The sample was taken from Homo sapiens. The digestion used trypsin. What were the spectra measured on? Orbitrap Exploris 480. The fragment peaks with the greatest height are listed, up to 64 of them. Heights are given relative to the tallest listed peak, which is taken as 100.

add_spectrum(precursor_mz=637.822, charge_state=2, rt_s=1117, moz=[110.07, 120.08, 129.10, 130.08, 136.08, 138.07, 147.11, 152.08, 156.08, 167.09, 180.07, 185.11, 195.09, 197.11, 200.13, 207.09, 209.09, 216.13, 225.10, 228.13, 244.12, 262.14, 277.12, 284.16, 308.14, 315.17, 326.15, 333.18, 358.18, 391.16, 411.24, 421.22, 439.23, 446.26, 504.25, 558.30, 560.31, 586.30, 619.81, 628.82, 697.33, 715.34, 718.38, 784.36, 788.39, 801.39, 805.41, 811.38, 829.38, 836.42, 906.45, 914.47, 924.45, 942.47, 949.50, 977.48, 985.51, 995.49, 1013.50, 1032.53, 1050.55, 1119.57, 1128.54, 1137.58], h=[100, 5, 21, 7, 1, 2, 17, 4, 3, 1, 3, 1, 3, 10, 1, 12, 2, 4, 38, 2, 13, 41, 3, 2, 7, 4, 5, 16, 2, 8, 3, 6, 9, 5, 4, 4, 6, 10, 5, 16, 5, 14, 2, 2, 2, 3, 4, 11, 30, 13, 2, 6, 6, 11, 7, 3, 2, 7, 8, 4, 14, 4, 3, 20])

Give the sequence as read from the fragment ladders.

From precursor m/z 637.822 and charge 2+, the neutral mass comes to 1273.629 Da.

Starting from water plus a proton (19.018), the y series reads from the C-terminus:
y1 147.11: +128.09 = K
y2 262.14: +115.03 = possibly D
y3 333.18: +71.04 = A
y4 446.26: +113.08 = L/I
y5 560.31: +114.05 = N
y7 836.42: +276.11 = a gap, perhaps E + F
y8 949.50: +113.08 = L/I
y9 1050.55: +101.05 = T
y10 1137.58: +87.03 = S
Delta (MH+ - last y): 137.06 = H

Beginning at a proton (1.007), read the b ions from the N-terminus:
b2 225.10: +224.09 = a gap, perhaps H + S
b3 326.15: +101.05 = T
b4 439.23: +113.08 = L/I
b5 586.30: +147.07 = F
b6 715.34: +129.04 = E
b7 829.38: +114.04 = N
b8 942.47: +113.09 = L/I
b9 1013.50: +71.03 = A
b10 1128.54: +115.04 = possibly D
What is left from the last b ion to MH+ less water: 128.09 = K

These singly charged ions give only part of the sequence: HSTLFENLA<gap 115.04>K. Each L may be isoleucine.

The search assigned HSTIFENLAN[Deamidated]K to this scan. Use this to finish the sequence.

N[Deamidated] accounts for the 115.04 gap (calc. 115.027).
Peptide mass: 1273.630 Da (calculated).

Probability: 99%
Matched peaks:
110.07  Imm-H
120.08  Imm-F
129.10  y_1-H2O
130.08  y_1-NH3
147.11  y_1
197.11  a_2
207.09  b_2-H2O
225.10  b_2
228.13  NL internal
262.14  y_2
277.12  FE internal
308.14  b_3-H2O
315.17  y_3-H2O
326.15  b_3
333.18  y_3
358.18  b_6(2+)
391.16  FEN internal
411.24  a_4
421.22  b_4-H2O
439.23  b_4
446.26  y_4
504.25  IFEN internal
560.31  y_5
586.30  b_5
628.82  p-H2O(2+)
697.33  b_6-H2O
715.34  b_6
801.39  a_7
811.38  b_7-H2O
829.38  b_7
836.42  y_7
914.47  a_8
924.45  b_8-H2O
942.47  b_8
949.50  y_8
985.51  a_9
995.49  b_9-H2O
1013.50  b_9
1032.53  y_9-H2O
1050.55  y_9
1119.57  y_10-H2O
1128.54  b_10
1137.58  y_10